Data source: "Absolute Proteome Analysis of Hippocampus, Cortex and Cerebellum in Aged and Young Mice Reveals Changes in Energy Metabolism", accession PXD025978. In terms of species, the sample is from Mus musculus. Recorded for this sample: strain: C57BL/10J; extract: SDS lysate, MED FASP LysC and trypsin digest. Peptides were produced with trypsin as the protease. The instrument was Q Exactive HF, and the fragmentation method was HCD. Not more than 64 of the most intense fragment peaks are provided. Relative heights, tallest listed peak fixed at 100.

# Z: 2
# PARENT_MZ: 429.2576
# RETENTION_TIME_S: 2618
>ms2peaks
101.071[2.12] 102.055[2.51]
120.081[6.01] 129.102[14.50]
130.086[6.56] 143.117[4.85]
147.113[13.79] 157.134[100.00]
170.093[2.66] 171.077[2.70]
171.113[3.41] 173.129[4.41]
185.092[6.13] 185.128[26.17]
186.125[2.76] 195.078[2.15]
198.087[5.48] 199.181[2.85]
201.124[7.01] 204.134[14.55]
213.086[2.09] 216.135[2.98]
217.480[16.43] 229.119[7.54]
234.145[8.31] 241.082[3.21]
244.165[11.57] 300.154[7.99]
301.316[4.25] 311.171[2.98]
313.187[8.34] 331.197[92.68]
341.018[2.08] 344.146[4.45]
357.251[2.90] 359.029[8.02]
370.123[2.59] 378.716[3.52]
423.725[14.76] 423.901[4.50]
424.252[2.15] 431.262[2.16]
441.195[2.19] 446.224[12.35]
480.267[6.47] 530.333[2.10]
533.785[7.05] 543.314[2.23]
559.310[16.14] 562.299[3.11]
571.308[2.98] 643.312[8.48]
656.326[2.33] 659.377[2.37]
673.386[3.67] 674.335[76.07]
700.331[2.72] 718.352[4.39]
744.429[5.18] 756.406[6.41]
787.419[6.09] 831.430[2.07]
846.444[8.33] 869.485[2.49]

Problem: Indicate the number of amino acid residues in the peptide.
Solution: Residue count: 9.

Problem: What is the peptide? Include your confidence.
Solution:
#1 IAELAGVGK (98%)

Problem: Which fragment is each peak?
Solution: [(102.055, "immonium E"), (129.102, "y1-18"), (130.086, "y1-17"), (147.113, "y1"), (157.134, "a2"), (185.128, "b2"), (186.125, "y2-18"), (204.134, "y2"), (216.135, "y5^2"), (431.262, "y5"), (673.386, "y7"), (744.429, "y8")]
Another precursor seems to contribute: ALDLDPSK (2+, m/z 429.73): y2 234.145, b3 300.154, y3 331.197, y4 446.224, y5 559.310, y6 674.335, y7 787.419